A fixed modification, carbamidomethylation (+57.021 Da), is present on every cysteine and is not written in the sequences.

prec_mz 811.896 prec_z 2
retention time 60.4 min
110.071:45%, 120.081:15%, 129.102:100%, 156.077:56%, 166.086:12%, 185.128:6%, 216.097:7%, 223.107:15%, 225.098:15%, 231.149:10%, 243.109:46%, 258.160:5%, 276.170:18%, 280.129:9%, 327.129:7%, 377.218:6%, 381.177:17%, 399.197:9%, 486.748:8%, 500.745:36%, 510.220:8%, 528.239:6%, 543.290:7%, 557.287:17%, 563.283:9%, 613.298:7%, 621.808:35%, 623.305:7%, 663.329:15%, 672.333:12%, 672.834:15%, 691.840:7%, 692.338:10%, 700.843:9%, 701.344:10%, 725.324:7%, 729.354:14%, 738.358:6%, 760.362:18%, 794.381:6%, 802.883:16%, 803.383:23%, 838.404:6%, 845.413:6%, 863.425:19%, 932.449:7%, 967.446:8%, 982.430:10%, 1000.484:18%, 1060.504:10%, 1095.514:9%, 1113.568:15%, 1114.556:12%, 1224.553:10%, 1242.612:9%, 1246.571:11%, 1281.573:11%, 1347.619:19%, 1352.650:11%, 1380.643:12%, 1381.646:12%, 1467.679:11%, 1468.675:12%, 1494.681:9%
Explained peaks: immonium H at 110.071; immonium F at 120.081; y1 at 166.086; internal TGG at 216.097; y2 at 223.107; b2-18 at 258.160; b2 at 276.170; y3 at 280.129; b3 at 377.218; y4 at 381.177; b10(2+) at 500.745; y5 at 510.220; b11(2+) at 557.287; b5 at 563.283; b12-17(2+) at 613.298; b12(2+) at 621.808; y6 at 623.305; b13-18(2+) at 663.329; b13(2+) at 672.333; b13(2+) 13C at 672.834; b14-18(2+) at 691.840; b14-18(2+) 13C at 692.338; b14(2+) at 700.843; b14(2+) 13C at 701.344; b15(2+) at 729.354; y7 at 760.362; parent-18(2+) at 802.883; parent-17(2+) at 803.383; b9-18 at 845.413; b9 at 863.425; y9 at 932.449; b10 at 1000.484; y11 at 1060.504; b11 at 1113.568; b12 at 1242.612; y13 at 1246.571; y14 at 1347.619; y15 at 1494.681
Top hit: KFTGEGATAHLETGGF (near certain)
Calculated monoisotopic mass: 1621.7736 Da
Bond coverage: 12 of 15
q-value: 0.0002
Protein's organism: Homo sapiens

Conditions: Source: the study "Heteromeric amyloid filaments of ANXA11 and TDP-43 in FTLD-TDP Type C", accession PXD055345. Taxonomy: Homo sapiens. Sarkosyl-insoluble filaments, HFIP disassembly, urea, reduction/alkylation, chymotrypsin digestion, STAGE-tip fractionation (5-60% MeCN), nanoLC C18, Q Exactive Plus, DDA top15. Recorded for this sample: material: prefrontal cortex, sarkosyl-insoluble filament extract; clinical group: FTLD-TDP type C; extract: sarkosyl-insoluble, chymotrypsin digest; fraction: 2. The peptides come from proteins digested with chymotrypsin. Instrument: Q Exactive Plus, HCD.